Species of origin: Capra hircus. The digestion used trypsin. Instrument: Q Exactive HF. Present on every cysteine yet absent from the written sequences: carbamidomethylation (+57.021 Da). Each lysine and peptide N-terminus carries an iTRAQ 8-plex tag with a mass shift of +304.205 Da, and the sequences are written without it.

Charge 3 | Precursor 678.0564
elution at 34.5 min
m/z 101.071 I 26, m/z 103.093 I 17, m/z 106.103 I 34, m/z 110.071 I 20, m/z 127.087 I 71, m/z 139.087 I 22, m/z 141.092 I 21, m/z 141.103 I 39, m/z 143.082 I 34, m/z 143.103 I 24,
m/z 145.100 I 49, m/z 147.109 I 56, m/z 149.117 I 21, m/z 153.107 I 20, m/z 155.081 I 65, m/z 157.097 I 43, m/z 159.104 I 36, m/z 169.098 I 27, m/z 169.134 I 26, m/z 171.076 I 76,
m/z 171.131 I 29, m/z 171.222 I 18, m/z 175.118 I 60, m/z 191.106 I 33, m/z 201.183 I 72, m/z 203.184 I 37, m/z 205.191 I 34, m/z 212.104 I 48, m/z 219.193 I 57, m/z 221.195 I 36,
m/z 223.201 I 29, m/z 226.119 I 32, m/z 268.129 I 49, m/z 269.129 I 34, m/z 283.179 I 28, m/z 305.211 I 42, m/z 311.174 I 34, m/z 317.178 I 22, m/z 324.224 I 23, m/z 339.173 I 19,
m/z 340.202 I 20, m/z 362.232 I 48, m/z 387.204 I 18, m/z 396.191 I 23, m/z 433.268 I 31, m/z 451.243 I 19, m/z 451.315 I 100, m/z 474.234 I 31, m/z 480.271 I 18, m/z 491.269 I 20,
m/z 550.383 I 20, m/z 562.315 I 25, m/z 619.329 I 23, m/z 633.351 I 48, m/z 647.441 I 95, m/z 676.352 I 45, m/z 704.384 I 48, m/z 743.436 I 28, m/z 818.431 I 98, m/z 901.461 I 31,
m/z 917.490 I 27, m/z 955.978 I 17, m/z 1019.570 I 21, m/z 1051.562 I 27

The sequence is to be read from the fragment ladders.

The precursor is at m/z 678.0564, its charge is 3+, and its neutral mass is 2031.147 Da.

y ladder (C-terminus first), start = water + proton (19.018):
y1 451.315: +432.297 = K(+304.21)
y2 550.383: +99.068 = V
y3 647.441: +97.058 = P
Spacing between the final y ion and MH+: 1384.71 = an unread stretch

The b ions, taken from the N-terminus, build up from a proton (1.007):
b1 362.232: +361.225 = G with the terminal +304.21
b2 433.268: +71.036 = A
b3 562.315: +129.047 = E
b4 633.351: +71.036 = A
b5 704.384: +71.033 = A
b6 818.431: +114.047 = N
b7 917.490: +99.059 = V

The complement of y 647.441 lies 468.23 from b 917.490: an unread stretch

Sequence with mass gaps: GAEAANV<468.23>PVK.

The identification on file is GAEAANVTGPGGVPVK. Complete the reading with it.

Gap 468.23 -> TGPGGV (468.233)
Calculated mass 2031.157 Da; observed 2031.147 Da.

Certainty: 99%
Fragment matches: GPG internal = 212.104; whole tag = 305.211; y3(2+) = 324.224; b1 = 362.232; b2 = 433.268; y1 = 451.315; y2 = 550.383; b3 = 562.315; b4 = 633.351; y3 = 647.441; b5 = 704.384; b6 = 818.431; b7 = 917.490